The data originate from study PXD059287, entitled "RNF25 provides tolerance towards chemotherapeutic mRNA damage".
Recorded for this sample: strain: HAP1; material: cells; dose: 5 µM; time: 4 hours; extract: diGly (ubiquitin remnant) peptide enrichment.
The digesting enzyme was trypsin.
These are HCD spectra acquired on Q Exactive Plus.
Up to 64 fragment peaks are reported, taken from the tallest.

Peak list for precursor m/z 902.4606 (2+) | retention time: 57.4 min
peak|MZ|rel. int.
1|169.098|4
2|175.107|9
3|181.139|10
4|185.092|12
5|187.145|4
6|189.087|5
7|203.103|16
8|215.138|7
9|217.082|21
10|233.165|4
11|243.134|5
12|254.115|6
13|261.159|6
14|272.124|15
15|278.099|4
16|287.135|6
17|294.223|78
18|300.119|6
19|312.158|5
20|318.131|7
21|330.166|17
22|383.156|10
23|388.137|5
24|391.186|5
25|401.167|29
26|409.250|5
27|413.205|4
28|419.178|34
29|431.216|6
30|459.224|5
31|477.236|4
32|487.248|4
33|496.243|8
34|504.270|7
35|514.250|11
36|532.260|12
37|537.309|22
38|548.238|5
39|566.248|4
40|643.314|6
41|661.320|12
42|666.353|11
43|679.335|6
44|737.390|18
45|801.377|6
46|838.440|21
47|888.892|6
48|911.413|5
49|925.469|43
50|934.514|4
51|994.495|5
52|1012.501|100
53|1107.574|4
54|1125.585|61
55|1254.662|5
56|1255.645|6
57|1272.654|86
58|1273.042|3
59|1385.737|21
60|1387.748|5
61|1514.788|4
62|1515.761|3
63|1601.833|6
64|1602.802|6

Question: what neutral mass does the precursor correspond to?
Using (m/z − 1.00728) × 2, the mass is 1802.907 Da.

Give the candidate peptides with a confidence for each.
TTSEIFLSSTAEGADLR(+6), probability 0.99

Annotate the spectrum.
175.107 = a(2), 181.139 = y(1), 185.092 = b(2)-18, 189.087 = TS internal, 203.103 = b(2), 215.138 = EI-28 internal, 217.082 = SE internal, 233.165 = IF-28 internal, 243.134 = EI internal, 261.159 = IF internal, 272.124 = b(3)-18, 294.223 = y(2), 300.119 = TSE-18 internal, 312.158 = SEI-18 internal, 318.131 = TSE internal, 330.166 = SEI internal, 391.186 = a(4), 401.167 = b(4)-18, 409.250 = y(3), 419.178 = b(4), 431.216 = TSEI internal, 477.236 = SEIF internal, 504.270 = a(5), 514.250 = b(5)-18, 532.260 = b(5), 537.309 = y(5), 661.320 = b(6)-18, 666.353 = y(6), 679.335 = b(6), 737.390 = y(7), 838.440 = y(8), 925.469 = y(9), 994.495 = y(10)-18, 1012.501 = y(10), 1107.574 = y(11)-18, 1125.585 = y(11), 1272.654 = y(12), 1385.737 = y(13), 1514.788 = y(14)